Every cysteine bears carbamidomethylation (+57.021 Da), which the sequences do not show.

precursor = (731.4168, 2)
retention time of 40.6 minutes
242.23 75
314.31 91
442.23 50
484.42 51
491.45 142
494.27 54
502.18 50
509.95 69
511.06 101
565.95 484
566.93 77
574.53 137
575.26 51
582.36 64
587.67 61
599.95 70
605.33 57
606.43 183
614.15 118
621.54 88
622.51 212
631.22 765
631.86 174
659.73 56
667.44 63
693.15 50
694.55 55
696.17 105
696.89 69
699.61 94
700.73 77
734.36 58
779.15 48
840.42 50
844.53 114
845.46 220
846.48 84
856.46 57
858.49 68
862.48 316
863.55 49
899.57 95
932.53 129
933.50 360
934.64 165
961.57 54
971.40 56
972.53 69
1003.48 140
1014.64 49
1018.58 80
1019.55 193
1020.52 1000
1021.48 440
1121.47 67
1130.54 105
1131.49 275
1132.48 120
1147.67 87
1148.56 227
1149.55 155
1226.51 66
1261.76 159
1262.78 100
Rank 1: SIIQSAQQDSIK[Label:13C(6)15N(2)]K[Label:13C(6)15N(2)], very high
Cleavages seen: 8 of 12
Protein match: Stalled ribosome sensor GCN1 (GCN1, Q92616)
Protein positions: 777-789
Order taken from the database: S1-I2, S10-K13
Marked peaks:
y9 1020.52
y11++ 631.22
y10-H2O++ 565.95
y9 iso1 1021.48
y8 933.50
y7 862.48
y10-NH3 1131.49
y10 1148.56
y7-NH3 845.46
y11-H2O++ 622.51
y5 606.43
y8 iso1 934.64
y11 1261.76
y10 iso1 1149.55
y4 491.45
y9-NH3 1003.48
y10-NH3 iso1 1132.48
y7-H2O 844.53
y10-H2O 1130.54
y9++ or b5-H2O 511.06
y11 iso1 1262.78
b3 314.31
y7-NH3 iso1 846.48
b6-H2O 582.36
y6 734.36
b8 856.46
b9 971.40
b4 442.23
y7 iso1 863.55

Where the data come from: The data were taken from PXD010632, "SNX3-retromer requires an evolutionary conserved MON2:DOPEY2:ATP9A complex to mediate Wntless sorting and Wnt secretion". Organism(s): Homo sapiens. Proteolysis: trypsin. MS2 spectra: CID, acquired on LTQ Orbitrap Velos. Fragment masses are of low resolution, good to about 0.5 m/z.